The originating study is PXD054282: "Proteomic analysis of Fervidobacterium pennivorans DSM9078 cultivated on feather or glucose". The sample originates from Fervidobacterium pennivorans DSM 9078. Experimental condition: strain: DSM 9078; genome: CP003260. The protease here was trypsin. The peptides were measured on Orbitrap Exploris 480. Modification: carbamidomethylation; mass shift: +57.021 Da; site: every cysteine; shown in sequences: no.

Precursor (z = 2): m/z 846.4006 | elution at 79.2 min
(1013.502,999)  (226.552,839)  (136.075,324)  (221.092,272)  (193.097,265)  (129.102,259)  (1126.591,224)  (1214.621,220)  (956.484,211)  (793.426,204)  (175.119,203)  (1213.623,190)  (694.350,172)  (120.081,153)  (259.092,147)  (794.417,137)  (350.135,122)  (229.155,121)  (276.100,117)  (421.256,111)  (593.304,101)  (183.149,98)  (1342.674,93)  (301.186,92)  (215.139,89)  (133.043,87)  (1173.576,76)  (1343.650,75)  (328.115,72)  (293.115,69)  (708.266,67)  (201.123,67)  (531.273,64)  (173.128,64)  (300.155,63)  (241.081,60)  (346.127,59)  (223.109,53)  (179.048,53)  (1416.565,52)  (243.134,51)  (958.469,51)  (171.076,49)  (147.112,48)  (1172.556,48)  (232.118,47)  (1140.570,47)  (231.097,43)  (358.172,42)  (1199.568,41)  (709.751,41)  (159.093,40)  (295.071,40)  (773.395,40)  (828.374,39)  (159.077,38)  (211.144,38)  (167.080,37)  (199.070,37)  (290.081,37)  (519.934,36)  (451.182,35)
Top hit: GYEESIGYVTGDFVR (very high)
Mods: none; Elemental formula: C76H110N18O26; Calculated mass: 1690.7839 Da; Precursor error: +1.6 ppm; Matched intensity: 58%; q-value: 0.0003; Protein: Phosphomannomutase (Ferpe_1295, H9UCY0); Peptide ends: one end was not made by the enzyme
Fragment assignments:
120.081,immonium F
136.075,immonium Y
159.077,TG internal
173.128,SI-28 internal
175.119,y(1)
193.097,a(2)
201.123,SI internal
221.092,b(2)
231.097,EE-28 internal
241.081,EE-18 internal
259.092,EE internal
293.115,YE internal
328.115,EES-18 internal
346.127,EES internal
350.135,b(3)
421.256,y(3)
593.304,y(5)
694.350,y(6)
793.426,y(7)
956.484,y(8)
1013.502,y(9)
1126.591,y(10)
1213.623,y(11)
1214.621,y(11) isotope
1342.674,y(12)